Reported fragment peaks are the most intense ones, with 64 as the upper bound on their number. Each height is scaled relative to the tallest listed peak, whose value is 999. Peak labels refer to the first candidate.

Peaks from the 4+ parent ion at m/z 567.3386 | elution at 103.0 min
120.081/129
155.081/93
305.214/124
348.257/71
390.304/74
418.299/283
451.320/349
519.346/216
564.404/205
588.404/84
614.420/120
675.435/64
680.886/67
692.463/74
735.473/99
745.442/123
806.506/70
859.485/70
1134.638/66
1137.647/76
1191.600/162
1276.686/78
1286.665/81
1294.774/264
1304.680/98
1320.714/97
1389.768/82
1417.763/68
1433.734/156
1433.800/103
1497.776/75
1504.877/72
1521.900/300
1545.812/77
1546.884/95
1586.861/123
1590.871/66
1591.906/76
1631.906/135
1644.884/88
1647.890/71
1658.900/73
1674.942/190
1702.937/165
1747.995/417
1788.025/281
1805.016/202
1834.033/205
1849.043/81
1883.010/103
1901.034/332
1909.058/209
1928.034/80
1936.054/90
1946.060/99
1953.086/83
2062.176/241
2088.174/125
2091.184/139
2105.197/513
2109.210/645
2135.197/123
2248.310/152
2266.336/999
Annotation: nothing assigned
Peptide: unassigned
Observed mass: 2265.325 Da

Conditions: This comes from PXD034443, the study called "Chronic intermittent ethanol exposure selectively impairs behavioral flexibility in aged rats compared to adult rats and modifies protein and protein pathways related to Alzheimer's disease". Origin (species): Rattus norvegicus. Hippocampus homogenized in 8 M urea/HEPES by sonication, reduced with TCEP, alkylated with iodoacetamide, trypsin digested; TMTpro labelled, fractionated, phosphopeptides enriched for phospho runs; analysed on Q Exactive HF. Recorded for this sample: material: hippocampus; time: aged (70 weeks old at start); tmt mix: ethanol gavage and water gavage rats; fraction: 22. The peptides result from digestion with trypsin. Spectrometer: Q Exactive HF.